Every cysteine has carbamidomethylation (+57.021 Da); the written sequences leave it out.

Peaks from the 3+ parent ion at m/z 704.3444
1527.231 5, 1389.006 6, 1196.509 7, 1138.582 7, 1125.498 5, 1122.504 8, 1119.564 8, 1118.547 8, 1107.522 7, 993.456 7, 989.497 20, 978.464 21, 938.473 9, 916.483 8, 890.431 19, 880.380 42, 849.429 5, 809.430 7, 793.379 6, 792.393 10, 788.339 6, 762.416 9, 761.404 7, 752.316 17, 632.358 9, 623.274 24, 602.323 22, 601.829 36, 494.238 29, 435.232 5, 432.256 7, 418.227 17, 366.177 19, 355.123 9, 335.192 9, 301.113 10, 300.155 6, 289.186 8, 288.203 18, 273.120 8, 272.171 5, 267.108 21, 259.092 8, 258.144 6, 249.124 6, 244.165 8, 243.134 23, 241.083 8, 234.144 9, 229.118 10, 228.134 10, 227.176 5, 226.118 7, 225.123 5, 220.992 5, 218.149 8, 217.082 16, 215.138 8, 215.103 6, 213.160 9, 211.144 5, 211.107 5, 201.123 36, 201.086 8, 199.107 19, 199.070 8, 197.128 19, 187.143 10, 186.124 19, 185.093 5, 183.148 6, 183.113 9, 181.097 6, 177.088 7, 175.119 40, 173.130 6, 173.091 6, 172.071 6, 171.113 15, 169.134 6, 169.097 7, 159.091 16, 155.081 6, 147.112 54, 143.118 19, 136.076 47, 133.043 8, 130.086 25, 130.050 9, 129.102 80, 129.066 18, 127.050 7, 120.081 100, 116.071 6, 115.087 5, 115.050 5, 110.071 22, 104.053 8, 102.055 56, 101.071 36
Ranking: {"[Acetyl]-SHVQEEQIEVEETIEAAK": "99%"}
Modified residues: acetylation on the N-terminus | Molecular formula: C89H143N23O36 | Monoisotopic mass: 2110.0066 Da | Precursor mass error: +2.3 ppm | Explained intensity: 40% | Cleavages seen: 16 of 17 | Source protein: Neurofilament light polypeptide (NEFL, P07196) | Position in protein: 445-462 | Neutral mass: 2110.011 Da | Order not fixed by the main ion series: T13-I14
Ion assignments:
| m/z | ion |
|---|---|
| 129.102 | y1-H2O |
| 102.055 | a1 |
| 147.112 | y1 |
| 880.380 | b7 |
| 101.071 | immonium Q |
| 201.123 | y2-NH3 |
| 494.238 | b4 |
| 130.086 | y1-NH3 |
| 623.274 | b5 |
| 110.071 | immonium H |
| 267.108 | b2 |
| 989.497 | y9 |
| 890.431 | y8 |
| 366.177 | b3 |
| 418.227 | y4 |
| 752.316 | b6 |
| 130.050 | b1 |
| 632.358 | y6 |
| 1118.547 | y10 |
| 289.186 | y3 |
| 218.149 | y2 |
| 1122.504 | b9 |
| 993.456 | b8 |
| 761.404 | y7 |

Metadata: The sample under study is from Homo sapiens. Peptide fragmentation: HCD.